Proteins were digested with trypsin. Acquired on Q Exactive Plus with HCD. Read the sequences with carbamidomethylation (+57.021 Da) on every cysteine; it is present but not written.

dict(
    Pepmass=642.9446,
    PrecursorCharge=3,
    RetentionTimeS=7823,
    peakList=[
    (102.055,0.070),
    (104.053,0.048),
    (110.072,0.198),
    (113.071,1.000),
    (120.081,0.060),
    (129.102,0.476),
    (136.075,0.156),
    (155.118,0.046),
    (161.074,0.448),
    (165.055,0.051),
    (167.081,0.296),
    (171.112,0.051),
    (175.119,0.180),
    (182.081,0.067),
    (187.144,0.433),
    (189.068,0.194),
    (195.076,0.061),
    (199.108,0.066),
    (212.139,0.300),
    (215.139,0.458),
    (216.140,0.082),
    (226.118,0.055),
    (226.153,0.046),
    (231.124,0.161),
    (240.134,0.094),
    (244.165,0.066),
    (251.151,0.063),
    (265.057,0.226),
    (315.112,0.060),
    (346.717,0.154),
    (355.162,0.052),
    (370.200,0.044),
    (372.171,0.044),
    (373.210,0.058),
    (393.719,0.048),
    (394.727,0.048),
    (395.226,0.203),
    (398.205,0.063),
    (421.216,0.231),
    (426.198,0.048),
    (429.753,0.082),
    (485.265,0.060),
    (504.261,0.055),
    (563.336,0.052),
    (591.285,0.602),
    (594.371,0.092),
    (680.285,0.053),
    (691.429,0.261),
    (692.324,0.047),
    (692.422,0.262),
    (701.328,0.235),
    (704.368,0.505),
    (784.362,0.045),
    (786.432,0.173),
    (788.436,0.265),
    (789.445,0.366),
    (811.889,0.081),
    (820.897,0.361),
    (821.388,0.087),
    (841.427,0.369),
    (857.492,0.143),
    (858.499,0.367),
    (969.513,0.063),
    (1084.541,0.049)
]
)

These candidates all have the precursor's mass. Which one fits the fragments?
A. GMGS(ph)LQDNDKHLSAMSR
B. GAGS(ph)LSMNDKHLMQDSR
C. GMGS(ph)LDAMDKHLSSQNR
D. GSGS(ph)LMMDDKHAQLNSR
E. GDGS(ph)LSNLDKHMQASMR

Chosen: C (GMGS(ph)LDAMDKHLSSQNR). In terms of matched b and y ions, the counts are 3 for A, 1 for B, 11 for C, 1 for D and 1 for E.

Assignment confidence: 0.99
Fragment assignments: 175.119 is y1, 504.261 is y4, 591.285 is y5, 704.368 is y6, 841.427 is y7, 421.216 is y7++, 969.513 is y8, 485.265 is y8++, 1084.541 is y9, 701.328 is y12++, 189.068 is b2, 692.324 is y12-H2O++, 820.897 is y15-H3PO4++, 315.112 is b4-H3PO4, 161.074 is a2, 104.053 is imm M, 110.072 is imm H